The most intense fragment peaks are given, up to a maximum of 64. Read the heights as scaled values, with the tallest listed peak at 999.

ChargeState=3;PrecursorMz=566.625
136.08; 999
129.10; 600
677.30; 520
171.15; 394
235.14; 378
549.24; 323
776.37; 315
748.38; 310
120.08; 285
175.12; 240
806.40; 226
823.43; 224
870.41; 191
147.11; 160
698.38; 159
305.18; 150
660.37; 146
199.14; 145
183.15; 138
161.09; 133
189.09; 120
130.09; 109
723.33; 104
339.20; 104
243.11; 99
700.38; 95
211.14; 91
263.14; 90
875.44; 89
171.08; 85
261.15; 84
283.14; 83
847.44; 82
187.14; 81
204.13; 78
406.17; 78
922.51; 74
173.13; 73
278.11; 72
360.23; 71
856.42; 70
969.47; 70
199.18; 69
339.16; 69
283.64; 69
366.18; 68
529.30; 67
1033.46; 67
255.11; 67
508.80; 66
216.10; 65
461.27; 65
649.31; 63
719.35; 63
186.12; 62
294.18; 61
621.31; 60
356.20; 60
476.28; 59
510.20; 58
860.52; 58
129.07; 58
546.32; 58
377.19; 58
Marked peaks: 129.10 is y1-H2O | 130.09 is y1-NH3 | 136.08 is Y immonium | 147.11 is y1 | 186.12 is y2-H2O | 204.13 is y2 | 305.18 is y3 | 356.20 is int NQL | 406.17 is int YNQ | 529.30 is y5-NH3 | 546.32 is y5 | 549.24 is b4 | 660.37 is y6 | 677.30 is b5 | 748.38 is a6 | 776.37 is b6 | 806.40 is y7-NH3 | 823.43 is y7 | 847.44 is a7 | 875.44 is b7
What it could be: {"YRNDQVVYNQLTGK": "secure, 99%"}
Molecular formula: C74H116N22O24 | Explained intensity: 50% | Cleavages seen: 9 of 13 | Neutral mass: 1696.853 Da | Stretches of unproven order: Y1-D4, Q10-L11

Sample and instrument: The proteins were cleaved with trypsin. The instrument was Q Exactive, and the fragmentation method was HCD.